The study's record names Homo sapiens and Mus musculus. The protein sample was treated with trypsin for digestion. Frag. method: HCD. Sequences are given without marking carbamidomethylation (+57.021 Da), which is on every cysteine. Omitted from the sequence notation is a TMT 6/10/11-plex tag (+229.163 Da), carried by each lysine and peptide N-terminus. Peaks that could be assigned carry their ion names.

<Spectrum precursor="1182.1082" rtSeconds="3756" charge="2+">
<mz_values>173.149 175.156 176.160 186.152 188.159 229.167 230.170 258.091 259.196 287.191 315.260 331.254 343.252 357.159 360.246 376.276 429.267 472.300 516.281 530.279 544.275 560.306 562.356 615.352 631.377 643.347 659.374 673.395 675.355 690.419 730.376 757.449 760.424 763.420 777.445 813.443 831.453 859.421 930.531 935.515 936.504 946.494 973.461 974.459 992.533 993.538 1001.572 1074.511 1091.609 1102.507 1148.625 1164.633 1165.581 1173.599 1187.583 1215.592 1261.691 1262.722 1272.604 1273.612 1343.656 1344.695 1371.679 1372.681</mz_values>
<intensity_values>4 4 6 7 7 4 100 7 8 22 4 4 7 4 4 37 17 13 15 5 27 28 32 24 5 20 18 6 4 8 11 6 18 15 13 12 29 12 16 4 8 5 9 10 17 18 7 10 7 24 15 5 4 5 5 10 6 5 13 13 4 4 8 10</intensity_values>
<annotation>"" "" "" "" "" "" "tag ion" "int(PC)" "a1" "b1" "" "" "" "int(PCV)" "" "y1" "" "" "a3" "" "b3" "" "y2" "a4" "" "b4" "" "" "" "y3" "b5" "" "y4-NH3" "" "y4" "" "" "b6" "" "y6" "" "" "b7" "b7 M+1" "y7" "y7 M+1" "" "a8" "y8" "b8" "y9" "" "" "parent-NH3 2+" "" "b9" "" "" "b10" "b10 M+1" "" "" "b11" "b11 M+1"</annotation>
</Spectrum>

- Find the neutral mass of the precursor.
  2362.202 Da, which is the difference m/z − 1.00728 multiplied by 2.

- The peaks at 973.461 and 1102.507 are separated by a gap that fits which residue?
  A difference of 129.046 is observed; it matches glutamate (E), residue mass 129.043.

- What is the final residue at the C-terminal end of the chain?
  K, that is, lysine.

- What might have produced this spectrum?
  GPCVSENELGVGGTSQWK
Reliability: high

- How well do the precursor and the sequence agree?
  m/z calculated: 1182.1069. Resulting error: +1.1 ppm.

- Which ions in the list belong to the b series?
  b1, b3, b4, b5, b6, b7, b8, b9, b10 and b11.

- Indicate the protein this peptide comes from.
  Protein transport protein Sec23B (SEC23B, Q15437, Homo sapiens), residues 432 to 449 (shared; other genes: 1).